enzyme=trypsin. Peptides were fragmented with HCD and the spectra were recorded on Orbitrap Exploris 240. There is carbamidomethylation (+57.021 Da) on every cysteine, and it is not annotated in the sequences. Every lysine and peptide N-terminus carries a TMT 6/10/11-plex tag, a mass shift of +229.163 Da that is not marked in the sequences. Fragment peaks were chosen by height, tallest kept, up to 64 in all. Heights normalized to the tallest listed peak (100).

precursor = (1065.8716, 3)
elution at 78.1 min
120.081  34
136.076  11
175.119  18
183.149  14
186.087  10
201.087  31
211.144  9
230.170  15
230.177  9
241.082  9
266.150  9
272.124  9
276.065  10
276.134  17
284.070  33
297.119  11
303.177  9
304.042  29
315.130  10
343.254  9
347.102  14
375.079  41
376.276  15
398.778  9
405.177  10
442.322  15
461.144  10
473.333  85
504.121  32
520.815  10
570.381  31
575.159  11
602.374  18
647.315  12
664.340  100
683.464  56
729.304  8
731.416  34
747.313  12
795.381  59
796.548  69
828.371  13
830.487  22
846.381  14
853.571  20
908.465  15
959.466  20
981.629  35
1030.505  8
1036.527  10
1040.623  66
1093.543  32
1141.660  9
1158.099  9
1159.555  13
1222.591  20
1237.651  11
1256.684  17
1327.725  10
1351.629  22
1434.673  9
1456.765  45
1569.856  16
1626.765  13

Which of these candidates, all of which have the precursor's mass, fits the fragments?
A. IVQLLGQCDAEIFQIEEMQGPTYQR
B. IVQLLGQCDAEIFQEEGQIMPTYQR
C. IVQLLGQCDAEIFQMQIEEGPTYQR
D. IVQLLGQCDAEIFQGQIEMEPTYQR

IVQLLGQCDAEIFQEEGQIMPTYQR (B). Per candidate, the matched b and y ions number 17 for A, 22 for B, 17 for C and 17 for D.

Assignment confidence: very high
Fragment ions: {"imm. F": 120.081, "imm. Y": 136.076, "y1": 175.119, "internal GQ": 186.087, "internal AE": 201.087, "whole tag": 230.170, "internal CD": 276.065, "internal FQ": 276.134, "internal EGQ-H2O": 297.119, "y2": 303.177, "internal EGQ": 315.130, "b1": 343.254, "internal CDA": 347.102, "internal FQE": 405.177, "b2": 442.322, "internal GQCD": 461.144, "b3": 570.381, "y5-NH3": 647.315, "y5": 664.340, "b4": 683.464, "y6": 795.381, "b5": 796.548, "b6": 853.571, "y7": 908.465, "b7": 981.629, "y8": 1036.527, "y9": 1093.543, "b8": 1141.660, "y10": 1222.591, "b9": 1256.684, "b10": 1327.725, "y11": 1351.629, "b11": 1456.765, "b12": 1569.856, "y13": 1626.765}